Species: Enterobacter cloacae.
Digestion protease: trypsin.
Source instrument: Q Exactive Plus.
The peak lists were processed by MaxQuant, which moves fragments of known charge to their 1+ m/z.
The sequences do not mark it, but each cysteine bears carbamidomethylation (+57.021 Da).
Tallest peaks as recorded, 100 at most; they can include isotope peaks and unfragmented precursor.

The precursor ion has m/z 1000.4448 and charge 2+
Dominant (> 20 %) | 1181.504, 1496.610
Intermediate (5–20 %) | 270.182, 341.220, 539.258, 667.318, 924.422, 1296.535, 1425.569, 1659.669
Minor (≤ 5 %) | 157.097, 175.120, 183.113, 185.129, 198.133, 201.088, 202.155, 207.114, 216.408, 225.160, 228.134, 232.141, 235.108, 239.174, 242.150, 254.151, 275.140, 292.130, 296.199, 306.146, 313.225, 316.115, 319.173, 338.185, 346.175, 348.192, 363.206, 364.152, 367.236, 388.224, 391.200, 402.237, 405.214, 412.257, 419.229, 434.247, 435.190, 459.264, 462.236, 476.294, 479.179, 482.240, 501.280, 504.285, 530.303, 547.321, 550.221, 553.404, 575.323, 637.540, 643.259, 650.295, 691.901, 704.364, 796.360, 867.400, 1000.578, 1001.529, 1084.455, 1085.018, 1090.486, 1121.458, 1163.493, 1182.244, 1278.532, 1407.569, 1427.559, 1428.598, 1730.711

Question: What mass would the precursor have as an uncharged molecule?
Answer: That works out to 1998.875 Da: (m/z − 1.00728) × 2.

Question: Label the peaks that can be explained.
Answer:
y1	175.120
y2	232.141
y3	319.173
y4	482.240
y5	539.258
y6	667.318
y7	796.360
y8	867.400
y9	924.422
y10	1084.455
y11	1181.504
y12	1296.535
y13	1425.569
y14	1496.610
y15	1659.669
y16	1730.711
b2	157.097
b3	270.182
b4	341.220
b5	504.285
b6	575.323
b7	704.364
y6-17	650.295
y11-18	1163.493
y12-18	1278.532
y13-18	1407.569
a4	313.225
internal LA	185.129
internal AE	201.088
internal AY-28	207.114
internal AY	235.108
internal AYA	306.146
internal AED	316.115
internal LAY	348.192
internal YAE	364.152
internal LAYA	419.229
internal AYAE	435.190
internal YAED	479.179

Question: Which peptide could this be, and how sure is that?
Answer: GVLAYAEDPCGAEQGYSGR
Conf.: 99%
Other contenders: none close

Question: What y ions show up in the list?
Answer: y1, y2, y3, y4, y5, y6, y7, y8, y9, y10, y11, y12, y13, y14, y15 and y16.